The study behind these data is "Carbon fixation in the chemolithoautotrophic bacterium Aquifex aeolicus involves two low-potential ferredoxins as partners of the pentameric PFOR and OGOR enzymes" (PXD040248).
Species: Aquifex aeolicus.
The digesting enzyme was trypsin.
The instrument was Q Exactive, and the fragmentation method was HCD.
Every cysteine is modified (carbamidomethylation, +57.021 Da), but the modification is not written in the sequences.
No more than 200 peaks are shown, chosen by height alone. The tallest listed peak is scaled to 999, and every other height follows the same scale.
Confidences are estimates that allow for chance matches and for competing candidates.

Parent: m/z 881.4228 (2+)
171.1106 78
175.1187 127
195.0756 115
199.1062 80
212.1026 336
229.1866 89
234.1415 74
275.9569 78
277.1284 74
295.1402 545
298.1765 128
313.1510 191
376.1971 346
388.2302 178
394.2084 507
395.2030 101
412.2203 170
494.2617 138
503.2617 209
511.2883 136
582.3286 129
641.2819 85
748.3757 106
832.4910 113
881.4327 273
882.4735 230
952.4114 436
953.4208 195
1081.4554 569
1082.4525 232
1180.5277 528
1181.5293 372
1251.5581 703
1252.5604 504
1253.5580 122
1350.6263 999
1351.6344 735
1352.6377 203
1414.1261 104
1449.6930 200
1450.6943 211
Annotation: 175.1187 y1 +R, 388.2302 y3 +VN, 503.2617 y4 +D, 952.4114 y8, 1081.4554 y9 +E, 1180.5277 y10 +V, 1251.5581 y11 +A, 1350.6263 y12 +V, 1449.6930 y13 +V, 212.1026 b2 +NP, 313.1510 b3 +T, 412.2203 b4 +V, 511.2883 b5 +V, 582.3286 b6 +A, 195.0756 b2-NH3, 295.1402 b3-H2O, 394.2084 b4-H2O, 494.2617 b5-NH3, 199.1062 int(PT), 298.1765 int(PTV), 953.4208 y8 M+1, 1082.4525 y9 M+1, 1181.5293 y10 M+1, 1252.5604 y11 M+1, 1253.5580 y11 M+2, 1351.6344 y12 M+1, 1352.6377 y12 M+2, 1450.6943 y13 M+1
Sequence: NPTVVAVEGNYDDVNR (very high)
Theoretical neutral mass: 1760.8329 Da
Matched intensity: 84%
Cleavages seen: 10 of 15
Protein's organism: Aquifex aeolicus
Precursor neutral mass: 1760.831 Da
Termini: one end was not made by the enzyme
Order not fixed by the main ion series: N1-P2, G9-D12, V14-N15